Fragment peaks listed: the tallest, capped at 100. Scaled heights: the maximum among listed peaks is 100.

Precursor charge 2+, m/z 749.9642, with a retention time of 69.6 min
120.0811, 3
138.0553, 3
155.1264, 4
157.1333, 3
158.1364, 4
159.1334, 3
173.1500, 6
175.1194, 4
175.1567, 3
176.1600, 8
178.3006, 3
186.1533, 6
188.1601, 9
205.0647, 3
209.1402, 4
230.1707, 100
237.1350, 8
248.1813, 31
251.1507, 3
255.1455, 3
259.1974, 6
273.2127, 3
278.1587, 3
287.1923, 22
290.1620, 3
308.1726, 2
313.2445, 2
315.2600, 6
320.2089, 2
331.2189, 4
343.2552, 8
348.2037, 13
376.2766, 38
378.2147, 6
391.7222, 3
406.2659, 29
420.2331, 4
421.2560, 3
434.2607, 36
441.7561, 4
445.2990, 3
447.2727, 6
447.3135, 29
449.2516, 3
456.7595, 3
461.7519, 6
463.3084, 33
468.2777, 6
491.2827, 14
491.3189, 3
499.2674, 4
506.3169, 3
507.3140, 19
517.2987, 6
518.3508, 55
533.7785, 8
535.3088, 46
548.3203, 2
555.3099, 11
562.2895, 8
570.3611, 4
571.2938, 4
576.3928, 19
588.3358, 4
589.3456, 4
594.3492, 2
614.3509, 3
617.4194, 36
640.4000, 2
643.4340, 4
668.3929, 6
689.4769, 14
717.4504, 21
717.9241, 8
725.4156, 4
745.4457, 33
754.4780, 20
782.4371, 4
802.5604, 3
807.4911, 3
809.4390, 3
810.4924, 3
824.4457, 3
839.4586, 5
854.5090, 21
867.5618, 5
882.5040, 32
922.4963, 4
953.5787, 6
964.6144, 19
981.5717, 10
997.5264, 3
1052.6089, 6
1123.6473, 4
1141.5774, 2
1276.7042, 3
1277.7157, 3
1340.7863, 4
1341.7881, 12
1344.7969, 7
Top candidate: [+229.1629]-GFTPLHVAAK[+229.1629] - 0.99
Molecular formula: C65[13C]8H117N15[15N]2O16
Calculated monoisotopic mass: 1497.9073 Da
Precursor mass error: +4.3 ppm
Matched intensity: 64%
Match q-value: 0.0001
Precursor neutral mass: 1497.914 Da
Residues whose order the peaks leave open: none
Labelled peaks: cleaved tag = 230.1707 | y3 = 518.3508 | b3 = 535.3088 | y1 = 376.2766 | b2 = 434.2607 | y4 = 617.4194 | b5 = 745.4457 | b6 = 882.5040 | y2 = 447.3135 | a2 = 406.2659 | b1 = 287.1923 | a6 = 854.5090 | a5 = 717.4504 | y5 = 754.4780 | a3 = 507.3140 | y7 = 964.6144 | internal-PLH = 348.2037 | b7 = 981.5717 | internal-HV = 237.1350 | b3-H2O = 517.2987 | b8 = 1052.6089 | internal-PLHV = 447.2727 | a7 = 953.5787 | a1 = 259.1974 | y6 = 867.5618 | b6^2 = 441.7561 | internal-HV-CO = 209.1402 | internal-PLHVAA = 589.3456 | b9 = 1123.6473 | internal-TPLH = 449.2516 | imm(F) = 120.0811 | b4-H2O = 614.3509 | internal-LH = 251.1507 | internal-LHVA = 421.2560 | internal-HVA = 308.1726

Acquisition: Taxon: Mus musculus. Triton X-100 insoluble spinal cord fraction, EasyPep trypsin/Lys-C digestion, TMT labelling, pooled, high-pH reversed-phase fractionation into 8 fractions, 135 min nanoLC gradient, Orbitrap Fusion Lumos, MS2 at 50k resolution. Proteolytic enzyme: trypsin. For these measurements the instrument was Orbitrap Fusion Lumos.